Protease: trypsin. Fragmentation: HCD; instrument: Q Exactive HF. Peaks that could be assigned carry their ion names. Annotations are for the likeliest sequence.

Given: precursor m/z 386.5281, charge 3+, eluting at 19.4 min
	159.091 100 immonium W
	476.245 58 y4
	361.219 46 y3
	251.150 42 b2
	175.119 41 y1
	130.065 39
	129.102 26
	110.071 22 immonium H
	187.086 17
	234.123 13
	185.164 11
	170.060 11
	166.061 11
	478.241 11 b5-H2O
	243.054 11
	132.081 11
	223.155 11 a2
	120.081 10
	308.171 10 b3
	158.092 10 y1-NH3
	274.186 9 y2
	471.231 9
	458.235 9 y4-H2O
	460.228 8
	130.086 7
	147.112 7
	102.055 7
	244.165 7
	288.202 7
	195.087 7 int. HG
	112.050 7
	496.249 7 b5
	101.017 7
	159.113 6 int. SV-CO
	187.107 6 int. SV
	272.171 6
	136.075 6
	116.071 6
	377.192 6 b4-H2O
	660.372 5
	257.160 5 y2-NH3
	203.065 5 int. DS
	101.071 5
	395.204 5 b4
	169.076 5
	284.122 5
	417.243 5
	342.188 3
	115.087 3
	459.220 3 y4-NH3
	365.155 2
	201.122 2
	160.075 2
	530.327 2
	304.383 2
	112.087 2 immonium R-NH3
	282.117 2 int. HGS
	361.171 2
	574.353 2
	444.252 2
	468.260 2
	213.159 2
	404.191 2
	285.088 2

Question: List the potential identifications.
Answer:
- LHGSTWDSVR - very high, 99%

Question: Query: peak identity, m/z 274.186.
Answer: m/z 274.186 is identified as y2, representing the last 2 residues (VR), charge 1+.

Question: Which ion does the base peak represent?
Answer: m/z 159.091 corresponds to immonium W, i.e. the immonium ion of tryptophan.